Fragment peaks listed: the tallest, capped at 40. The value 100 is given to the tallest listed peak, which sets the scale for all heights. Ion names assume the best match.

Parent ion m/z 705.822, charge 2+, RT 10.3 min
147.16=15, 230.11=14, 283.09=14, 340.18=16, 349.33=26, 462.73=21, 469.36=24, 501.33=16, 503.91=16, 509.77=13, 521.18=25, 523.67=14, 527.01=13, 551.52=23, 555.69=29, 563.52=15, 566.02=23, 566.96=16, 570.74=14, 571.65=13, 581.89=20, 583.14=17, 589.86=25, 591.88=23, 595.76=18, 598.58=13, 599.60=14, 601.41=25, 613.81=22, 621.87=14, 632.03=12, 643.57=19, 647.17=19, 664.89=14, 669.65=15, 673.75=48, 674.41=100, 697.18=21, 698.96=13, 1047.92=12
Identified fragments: {"147.16": "y1", "349.33": "y3", "521.18": "y5", "462.73": "y8++", "555.69": "y10++", "230.11": "b3", "283.09": "b4-H2O", "340.18": "b5-H2O", "469.36": "b6-H2O", "697.18": "precursor-H2O++"}
Best candidate: AGTAGEM[Oxidation]QKGDAMK, 0.90 or AGTAGEMQKGDAM[Oxidation]K, 0.10
The fragments leave the site open.
Mods: oxidation on M7; Monoisotopic mass: 1409.6279 Da; Intensity explained: 25%; Measured neutral mass: 1409.629 Da; Order not fixed by the main ion series: A1-T3, G5-E6, M7-K9, G10-D11, A12-M13

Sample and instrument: The biological material was derived from Methylorubrum extorquens PA1. Conditions of this sample: strain: PA1; material: bacterial cells; setting: in planta (Arabidopsis thaliana phyllosphere). The peptides come from proteins digested with trypsin. Fragmentation was carried out by HCD, with Orbitrap Fusion as the instrument. The fragment scans are low resolution (about ±0.5 m/z).